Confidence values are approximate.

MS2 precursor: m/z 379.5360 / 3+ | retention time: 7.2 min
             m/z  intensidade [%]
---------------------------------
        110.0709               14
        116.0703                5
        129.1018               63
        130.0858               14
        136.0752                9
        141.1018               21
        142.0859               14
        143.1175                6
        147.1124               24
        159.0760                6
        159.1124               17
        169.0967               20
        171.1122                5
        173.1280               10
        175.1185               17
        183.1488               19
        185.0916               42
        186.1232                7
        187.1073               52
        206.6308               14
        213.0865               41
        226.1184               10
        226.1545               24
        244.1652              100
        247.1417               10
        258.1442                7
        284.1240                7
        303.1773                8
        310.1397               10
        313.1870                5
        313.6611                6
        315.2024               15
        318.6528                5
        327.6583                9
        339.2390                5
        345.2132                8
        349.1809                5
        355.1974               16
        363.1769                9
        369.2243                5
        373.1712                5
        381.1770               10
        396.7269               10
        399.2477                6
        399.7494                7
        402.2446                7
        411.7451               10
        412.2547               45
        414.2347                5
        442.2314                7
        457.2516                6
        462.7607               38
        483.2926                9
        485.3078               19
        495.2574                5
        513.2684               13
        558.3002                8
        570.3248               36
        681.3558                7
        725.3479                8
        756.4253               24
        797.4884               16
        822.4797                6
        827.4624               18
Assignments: 147.11: y1, 244.17: y2, 315.20: y3, 412.25: y4, 206.63: y4²⁺, 483.29: y5, 570.32: y6, 827.46: y8, 414.23: y8²⁺, 462.76: y9²⁺, 213.09: b2, 310.14: b3, 327.66: b6²⁺, 725.35: b7, 363.18: b7²⁺, 129.10: y1-H2O, 130.09: y1-NH3, 226.15: y2-H2O, 318.65: b6-H2O²⁺, 185.09: a2, 141.10: AP-CO internal, 159.08: SA internal, 169.10: AP internal, 258.14: SK(ac) internal, 355.20: PSK(ac) internal, 442.23: PSK(ac)S internal, 513.27: PSK(ac)SA internal, 143.12: imm. K(ac)
Interpretation: PDPSK(ac)SAPAPK (0.99)
Modified residues: acetylation on K5 | Elemental formula: C50H81N13O17 | Precursor error: -1.0 ppm | Explained intensity: 62% | Bond coverage: 8 of 10 | Protein match: Histone H2B type 3-B (H2BC26, Q8N257) | Residues: 2-12 | Protein's organism: Homo sapiens | Residues the ladder does not order: P1-D2, S4-K5

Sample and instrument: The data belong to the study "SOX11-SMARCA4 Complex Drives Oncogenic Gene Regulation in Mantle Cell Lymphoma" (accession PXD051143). The analysed material came from Homo sapiens. Doxycycline and biotin 24 h; nuclear extracts pulled down on streptavidin magnetic beads, eluted in Laemmli buffer, trypsin digested; nanoLC C18 210 min gradient, Orbitrap Fusion Lumos DDA positive mode, CID ion trap MS2. Sample details: strain: JVM2; material: nuclear protein extract; genotype: BioID2-SOX11 fusion; treatment: doxycycline 0.1 ug/mL and biotin 50 uM; time: 24 h; extract: streptavidin pull-down of biotinylated proteins. Proteins were proteolysed with trypsin. For these measurements the instrument was Orbitrap Fusion Lumos and fragmentation was done by HCD.